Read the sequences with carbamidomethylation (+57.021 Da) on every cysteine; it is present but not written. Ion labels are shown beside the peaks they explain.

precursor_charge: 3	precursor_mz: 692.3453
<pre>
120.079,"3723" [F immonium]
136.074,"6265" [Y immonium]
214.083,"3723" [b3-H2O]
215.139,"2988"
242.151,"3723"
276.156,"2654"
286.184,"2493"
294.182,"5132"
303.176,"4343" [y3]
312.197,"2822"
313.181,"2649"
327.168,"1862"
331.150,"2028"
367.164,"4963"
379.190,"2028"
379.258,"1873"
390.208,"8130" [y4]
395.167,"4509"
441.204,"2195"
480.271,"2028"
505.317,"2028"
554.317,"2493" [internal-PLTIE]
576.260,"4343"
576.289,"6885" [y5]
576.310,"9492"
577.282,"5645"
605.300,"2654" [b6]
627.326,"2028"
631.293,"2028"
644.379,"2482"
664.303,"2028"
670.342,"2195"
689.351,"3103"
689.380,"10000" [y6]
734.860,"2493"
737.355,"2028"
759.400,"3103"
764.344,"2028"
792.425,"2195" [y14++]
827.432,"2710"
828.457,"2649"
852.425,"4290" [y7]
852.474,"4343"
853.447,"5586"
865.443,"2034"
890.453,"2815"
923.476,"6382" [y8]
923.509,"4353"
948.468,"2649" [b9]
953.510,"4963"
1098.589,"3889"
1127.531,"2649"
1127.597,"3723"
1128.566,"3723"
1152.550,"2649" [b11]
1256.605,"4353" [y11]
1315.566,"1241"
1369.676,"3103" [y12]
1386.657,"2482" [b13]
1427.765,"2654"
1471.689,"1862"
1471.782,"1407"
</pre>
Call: SSGYPLTIEGFAYLWSGAR (0.99)
Modified residues: none; Elemental formula: C97H139N23O28; Theoretical neutral mass: 2074.0160 Da; Error: -0.9 ppm; Share of listed intensity explained: 35%; Bond coverage: 11 of 18; Source protein: Heterogeneous nuclear ribonucleoprotein U-like protein 1 (HNRNPUL1, Q9BUJ2); Residues: 229-247; Observed mass: 2074.014 Da

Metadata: The sample was prepared from Homo sapiens. Peptides were generated by digestion with trypsin. Analysis was carried out on TripleTOF 5600.